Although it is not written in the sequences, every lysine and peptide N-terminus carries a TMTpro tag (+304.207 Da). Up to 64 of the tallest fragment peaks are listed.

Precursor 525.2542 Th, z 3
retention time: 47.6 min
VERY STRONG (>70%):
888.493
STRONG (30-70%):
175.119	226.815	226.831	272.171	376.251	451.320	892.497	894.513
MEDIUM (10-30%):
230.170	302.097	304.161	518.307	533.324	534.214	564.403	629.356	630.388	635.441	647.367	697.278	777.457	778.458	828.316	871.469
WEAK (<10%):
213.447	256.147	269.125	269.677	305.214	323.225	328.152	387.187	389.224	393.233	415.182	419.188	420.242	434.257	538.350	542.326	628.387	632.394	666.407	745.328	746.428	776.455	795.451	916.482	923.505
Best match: APSSVMYDDER (confidence 99%)
Modified residues: only the fixed ones
Elemental formula: C60[13C]7H105N15[15N]2O24S
Theoretical neutral mass: 1572.7415 Da
Share of listed intensity explained: 21%
Bond coverage: 8 of 10
Neutral mass: 1572.741 Da
Stretches of unproven order: P2-S4
Identified fragments:
175.119  y1
304.161  y2
305.214  cleaved tag
376.251  b1
419.188  y3
534.214  y4
542.326  b3-H2O
629.356  b4-H2O
647.367  b4
697.278  y5
746.428  b5
828.316  y6

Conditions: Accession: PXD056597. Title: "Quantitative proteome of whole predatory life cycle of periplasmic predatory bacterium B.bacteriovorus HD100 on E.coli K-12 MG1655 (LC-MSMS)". The sample material stems from Bdellovibrio bacteriovorus HD100. Experimental condition: strain: HD100 and K-12 MG1655; material: cell pellet; genotype: wild type; medium: Ca/HEPES buffer. The enzyme used for digestion was trypsin. Measured on Orbitrap Fusion Lumos.